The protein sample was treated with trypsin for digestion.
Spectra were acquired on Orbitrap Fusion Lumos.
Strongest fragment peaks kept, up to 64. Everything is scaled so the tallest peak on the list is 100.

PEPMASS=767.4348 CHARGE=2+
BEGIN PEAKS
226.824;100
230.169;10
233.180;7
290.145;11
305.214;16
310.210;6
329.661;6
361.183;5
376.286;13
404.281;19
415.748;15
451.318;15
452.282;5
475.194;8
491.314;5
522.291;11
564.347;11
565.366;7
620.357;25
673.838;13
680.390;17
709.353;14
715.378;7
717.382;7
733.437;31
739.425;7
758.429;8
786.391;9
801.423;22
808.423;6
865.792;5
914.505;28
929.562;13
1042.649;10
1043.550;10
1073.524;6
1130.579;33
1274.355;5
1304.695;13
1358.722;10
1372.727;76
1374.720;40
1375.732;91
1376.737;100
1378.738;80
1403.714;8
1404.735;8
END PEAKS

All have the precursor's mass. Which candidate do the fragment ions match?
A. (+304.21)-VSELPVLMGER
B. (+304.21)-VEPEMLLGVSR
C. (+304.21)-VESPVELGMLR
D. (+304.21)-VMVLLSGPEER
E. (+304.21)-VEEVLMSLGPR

Option A. Count the b and y ions that match: 12 for A, 2 for B, 4 for C, 2 for D and 2 for E.

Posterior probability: 99%
Peaks accounted for: whole tag (305.214), int LPV (310.210), y3 (361.183), a1 (376.286), b1 (404.281), y4-NH3 (475.194), b2 (491.314), y9²⁺ (522.291), b3 (620.357), b4 (733.437), precursor-H2O²⁺ (758.429), y7 (801.423), y8 (914.505), b6 (929.562), b7 (1042.649), y9 (1043.550), y10 (1130.579)